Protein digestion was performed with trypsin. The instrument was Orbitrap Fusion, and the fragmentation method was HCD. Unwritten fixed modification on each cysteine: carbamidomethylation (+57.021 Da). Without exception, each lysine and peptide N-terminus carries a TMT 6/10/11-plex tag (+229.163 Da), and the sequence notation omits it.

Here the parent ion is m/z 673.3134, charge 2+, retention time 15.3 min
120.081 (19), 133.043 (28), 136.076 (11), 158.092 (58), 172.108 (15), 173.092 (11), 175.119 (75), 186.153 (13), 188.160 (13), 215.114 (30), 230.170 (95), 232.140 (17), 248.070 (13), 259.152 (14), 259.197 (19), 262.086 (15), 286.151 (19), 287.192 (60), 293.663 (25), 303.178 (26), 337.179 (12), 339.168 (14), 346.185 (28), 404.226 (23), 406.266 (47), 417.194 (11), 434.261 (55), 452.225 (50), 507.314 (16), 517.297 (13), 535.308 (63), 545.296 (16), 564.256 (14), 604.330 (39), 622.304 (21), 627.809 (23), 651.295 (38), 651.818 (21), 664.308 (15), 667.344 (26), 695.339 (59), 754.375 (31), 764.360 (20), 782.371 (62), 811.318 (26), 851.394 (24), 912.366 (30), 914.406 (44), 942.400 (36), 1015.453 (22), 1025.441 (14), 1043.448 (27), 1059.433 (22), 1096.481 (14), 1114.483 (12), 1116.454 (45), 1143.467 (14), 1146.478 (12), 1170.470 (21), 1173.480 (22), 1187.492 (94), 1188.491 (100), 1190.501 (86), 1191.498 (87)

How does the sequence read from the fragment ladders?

The precursor at m/z 673.3134, charge 2+, has a neutral mass of 1344.612 Da.

y ladder as read from the C-terminus, with water plus a proton (19.018) as the base:
y1 175.119: +156.101 = R
y2 232.140: +57.021 = G
y3 303.178: +71.038 = A
y4 404.226: +101.048 = T
y5 564.256: +160.030 = C(+57.02)
y7 811.318: +247.062 = a gap (could be C(+57.02) + S, in either order)
y8 912.366: +101.048 = T
y9 1059.433: +147.067 = F
From the end of the y ladder to the whole peptide (MH+): 286.19 = G with the terminal +229.16

b series, N-terminal end first, starting from the mass of a proton (1.007):
b1 287.192: +286.185 = G with the terminal +229.16
b2 434.261: +147.069 = F
b3 535.308: +101.047 = T
b4 695.339: +160.031 = C(+57.02)
b5 782.371: +87.032 = S
b6 942.400: +160.029 = C(+57.02)
b7 1043.448: +101.048 = T
b8 1114.483: +71.035 = A
MH+ less water exceeds the last b ion by 213.13, corresponding to a gap (could be G + R, or N + V, in either order)

We match the spectrum to GFTCSCTAGR, calculated mass 1344.612 Da.

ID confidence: secure, 99%
Assignments: 120.081: immonium F, 133.043: immonium C(cam), 158.092: y1-NH3, 173.092: int. TA, 175.119: y1, 215.114: y2-NH3, 230.170: tag ion, 232.140: y2, 248.070: int. CS, 259.197: a1, 262.086: int. TC, 286.151: y3-NH3, 287.192: b1, 303.178: y3, 404.226: y4, 406.266: a2, 434.261: b2, 507.314: a3, 517.297: b3-H2O, 535.308: b3, 564.256: y5, 664.308: precursor-H2O^2, 667.344: a4, 695.339: b4, 754.375: a5, 764.360: b5-H2O, 782.371: b5, 811.318: y7, 912.366: y8, 914.406: a6, 942.400: b6, 1015.453: a7, 1025.441: b7-H2O, 1043.448: b7, 1059.433: y9, 1096.481: b8-H2O, 1114.483: b8